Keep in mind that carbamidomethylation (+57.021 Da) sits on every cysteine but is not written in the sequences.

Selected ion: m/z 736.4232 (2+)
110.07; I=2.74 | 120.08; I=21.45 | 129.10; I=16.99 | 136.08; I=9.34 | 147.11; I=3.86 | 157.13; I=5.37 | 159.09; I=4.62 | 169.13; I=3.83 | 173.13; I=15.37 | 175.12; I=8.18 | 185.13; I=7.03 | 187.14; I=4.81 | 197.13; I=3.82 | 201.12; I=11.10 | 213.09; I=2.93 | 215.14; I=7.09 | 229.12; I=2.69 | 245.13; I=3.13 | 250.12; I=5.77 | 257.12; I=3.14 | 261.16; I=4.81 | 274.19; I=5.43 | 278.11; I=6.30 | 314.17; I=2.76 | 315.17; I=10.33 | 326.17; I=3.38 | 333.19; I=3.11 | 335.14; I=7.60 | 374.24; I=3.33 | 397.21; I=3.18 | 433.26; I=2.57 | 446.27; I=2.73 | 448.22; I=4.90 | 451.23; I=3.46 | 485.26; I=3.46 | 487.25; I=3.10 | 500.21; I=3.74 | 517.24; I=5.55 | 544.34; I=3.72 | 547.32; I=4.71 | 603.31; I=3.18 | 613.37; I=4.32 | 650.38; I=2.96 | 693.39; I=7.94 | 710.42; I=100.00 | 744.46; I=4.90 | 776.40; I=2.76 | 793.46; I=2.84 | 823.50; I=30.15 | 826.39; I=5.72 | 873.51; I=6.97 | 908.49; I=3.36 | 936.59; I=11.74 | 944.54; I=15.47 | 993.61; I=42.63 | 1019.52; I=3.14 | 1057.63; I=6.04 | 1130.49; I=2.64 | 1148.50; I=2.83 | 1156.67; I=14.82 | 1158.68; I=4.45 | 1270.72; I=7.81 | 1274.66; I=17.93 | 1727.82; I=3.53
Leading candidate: LAETLAESLGLLNK (confidence 90%)
Calculated monoisotopic mass: 1470.8294 Da
Error: +1.7 ppm
Share of listed intensity explained: 16%
Bonds covered: 10 of 13
Order taken from the database: L1-A2, S8-L9, G10-L11
Marked peaks: y1+ +K = 147.11, y2+ +N = 261.16, y3+ +L = 374.24, y5+ +GL = 544.34, y7+ +SL = 744.46, y8+ +E = 873.51, y9+ +A = 944.54, y10+ +L = 1057.63, y11+ +T = 1158.68, b2+ +LA = 185.13, b3+ +E = 314.17, y1-H2O+ = 129.10, b4-H2O+ = 397.21, a2+ = 157.13

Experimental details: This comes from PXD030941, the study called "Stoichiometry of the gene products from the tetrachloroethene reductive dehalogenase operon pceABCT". Digested with trypsin. MS used: Orbitrap Exploris 480.